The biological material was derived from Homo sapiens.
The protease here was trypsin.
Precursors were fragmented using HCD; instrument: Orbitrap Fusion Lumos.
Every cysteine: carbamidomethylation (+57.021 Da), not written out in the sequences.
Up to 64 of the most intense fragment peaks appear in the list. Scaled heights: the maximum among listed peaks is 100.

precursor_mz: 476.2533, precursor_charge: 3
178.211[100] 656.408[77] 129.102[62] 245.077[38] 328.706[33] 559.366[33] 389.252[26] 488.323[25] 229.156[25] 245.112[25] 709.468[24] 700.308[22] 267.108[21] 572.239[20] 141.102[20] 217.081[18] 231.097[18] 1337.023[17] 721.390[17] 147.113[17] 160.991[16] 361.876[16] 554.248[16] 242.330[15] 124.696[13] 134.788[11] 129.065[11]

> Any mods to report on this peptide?
Yes, list a diglycine remnant of ubiquitin on K11.

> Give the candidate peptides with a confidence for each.
EHSAFQAPAVK[+114.0429]K
Estimated confidence: confident, 99%

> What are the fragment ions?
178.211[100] [none] 656.408[77] [y5+] 129.102[62] [y1-H2O+] 245.077[38] [none] 328.706[33] [y5++] 559.366[33] [y4+] 389.252[26] [y2+] 488.323[25] [y3+] 229.156[25] [none] 245.112[25] [none] 709.468[24] [none] 700.308[22] [b6+] 267.108[21] [b2+] 572.239[20] [b5+] 141.102[20] [none] 217.081[18] [none] 231.097[18] [none] 1337.023[17] [none] 721.390[17] [none] 147.113[17] [y1+] 160.991[16] [none] 361.876[16] [none] 554.248[16] [none] 242.330[15] [none] 124.696[13] [none] 134.788[11] [none] 129.065[11] [none]

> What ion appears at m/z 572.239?
Identity of m/z 572.239: b5+ - the first 5 residues (EHSAF), charge 1+.

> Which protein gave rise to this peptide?
Translocating chain-associated membrane protein 1 (TRAM1, Q15629), residues 325 to 336.

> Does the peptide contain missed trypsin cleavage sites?
Count: 0.

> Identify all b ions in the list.
b2, b5 and b6.